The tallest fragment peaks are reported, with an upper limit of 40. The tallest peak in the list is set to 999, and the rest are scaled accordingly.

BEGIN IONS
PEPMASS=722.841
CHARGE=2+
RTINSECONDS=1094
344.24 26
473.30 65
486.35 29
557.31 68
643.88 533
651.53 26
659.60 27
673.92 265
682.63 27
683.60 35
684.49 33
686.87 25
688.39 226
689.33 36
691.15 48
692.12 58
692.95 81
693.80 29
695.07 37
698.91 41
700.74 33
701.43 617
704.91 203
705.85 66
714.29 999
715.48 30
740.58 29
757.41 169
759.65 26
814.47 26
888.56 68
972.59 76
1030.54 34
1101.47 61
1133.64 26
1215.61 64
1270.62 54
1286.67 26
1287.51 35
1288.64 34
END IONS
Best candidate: (tmt)-NAASDAEMNHR
Match probability: 99%
Alternatives: none
PTMs: a TMT 6/10/11-plex tag on the N-terminus
Chemical formula: C54[13C]4H94N19[15N]O21S
Matched intensity: 41%
Cleavages seen: 7 of 10
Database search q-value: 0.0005
Protein match: A-kinase anchor protein 13 (AKAP13, Q12802)
Residues: 1571-1581
Order not shown by the fragments: S4-D5, A6-E7, M8-N9
Interpreted peaks: b1 (344.24) | b3 (486.35) | y4 (557.31) | b5 (688.39) | b5 iso1 (689.33) | parent-H2O²⁺ (714.29) | y6 (757.41) | b7 (888.56) | y9 (1030.54) | y10 (1101.47) | b9 (1133.64) | b10 (1270.62)

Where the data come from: The sample material stems from Homo sapiens. Proteins were digested with trypsin. Precursors were fragmented using CID; instrument: Orbitrap Fusion Lumos. Low-resolution MS/MS; allow 0.5 m/z on fragment masses.